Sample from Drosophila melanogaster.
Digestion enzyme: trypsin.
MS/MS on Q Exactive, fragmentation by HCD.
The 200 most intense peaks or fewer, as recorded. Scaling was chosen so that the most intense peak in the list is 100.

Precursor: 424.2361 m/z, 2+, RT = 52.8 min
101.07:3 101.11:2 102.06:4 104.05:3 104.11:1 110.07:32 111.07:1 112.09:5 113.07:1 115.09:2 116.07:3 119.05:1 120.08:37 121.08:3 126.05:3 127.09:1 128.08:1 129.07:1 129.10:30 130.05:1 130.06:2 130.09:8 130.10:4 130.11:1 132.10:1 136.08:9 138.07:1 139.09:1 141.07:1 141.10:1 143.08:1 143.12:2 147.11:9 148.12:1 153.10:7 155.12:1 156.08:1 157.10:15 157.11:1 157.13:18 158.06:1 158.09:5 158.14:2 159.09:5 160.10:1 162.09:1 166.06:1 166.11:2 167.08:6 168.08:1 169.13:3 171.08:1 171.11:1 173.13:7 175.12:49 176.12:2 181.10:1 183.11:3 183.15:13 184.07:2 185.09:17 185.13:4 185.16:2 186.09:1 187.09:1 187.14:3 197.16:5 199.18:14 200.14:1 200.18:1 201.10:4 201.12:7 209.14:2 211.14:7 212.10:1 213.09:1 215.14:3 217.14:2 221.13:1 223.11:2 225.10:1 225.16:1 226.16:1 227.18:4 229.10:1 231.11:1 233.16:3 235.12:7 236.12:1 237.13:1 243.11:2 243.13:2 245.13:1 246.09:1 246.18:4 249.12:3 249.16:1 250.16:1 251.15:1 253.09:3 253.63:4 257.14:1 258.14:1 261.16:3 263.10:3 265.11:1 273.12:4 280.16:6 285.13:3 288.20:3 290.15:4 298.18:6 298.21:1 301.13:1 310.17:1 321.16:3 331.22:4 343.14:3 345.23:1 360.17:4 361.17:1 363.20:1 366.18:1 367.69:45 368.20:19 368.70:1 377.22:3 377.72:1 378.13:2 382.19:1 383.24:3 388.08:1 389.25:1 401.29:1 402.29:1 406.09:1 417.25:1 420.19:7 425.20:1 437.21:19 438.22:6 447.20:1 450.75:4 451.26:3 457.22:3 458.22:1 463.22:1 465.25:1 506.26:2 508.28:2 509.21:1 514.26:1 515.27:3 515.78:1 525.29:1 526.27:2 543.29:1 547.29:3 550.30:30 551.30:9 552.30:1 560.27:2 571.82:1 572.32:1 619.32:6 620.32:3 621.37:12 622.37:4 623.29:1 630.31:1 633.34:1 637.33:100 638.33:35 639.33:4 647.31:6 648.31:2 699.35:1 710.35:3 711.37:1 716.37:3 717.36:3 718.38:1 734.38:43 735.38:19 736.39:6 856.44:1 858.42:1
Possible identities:
1. IPSLFDR 0.99
Modifications: none; Elemental formula: C39H62N10O11; Monoisotopic mass: 846.4600 Da; Precursor mass error: -2.7 ppm; Precursor neutral mass: 846.458 Da
Annotated peaks: 112.09 -> Imm-R-NH3, 120.08 -> Imm-F, 121.08 -> Imm-F 13C, 157.10 -> int PS-CO, 157.11 -> y1-H2O, 158.09 -> y1-NH3, 167.08 -> int PS-H2O, 168.08 -> int PS-H2O 13C, 173.13 -> int SL-CO, 175.12 -> y1, 176.12 -> y1 13C, 183.11 -> int SL-H2O, 183.15 -> a2, 185.09 -> int PS, 186.09 -> int PS 13C, 201.12 -> int SL, 211.14 -> b2, 233.16 -> int LF-CO, 261.16 -> int LF, 263.10 -> int FD, 273.12 -> y2-NH3, 280.16 -> b3-H2O, 290.15 -> y2, 298.18 -> b3, 367.69 -> y6++, 368.20 -> y6++ 13C, 420.19 -> y3-NH3, 437.21 -> y3, 438.22 -> y3 13C, 463.22 -> int SLFD, 550.30 -> y4, 551.30 -> y4 13C, 552.30 -> y4 13C2, 560.27 -> int PSLFD, 619.32 -> y5-H2O, 637.33 -> y5, 638.33 -> y5 13C, 639.33 -> y5 13C2, 716.37 -> y6-H2O, 717.36 -> y6-NH3, 734.38 -> y6, 735.38 -> y6 13C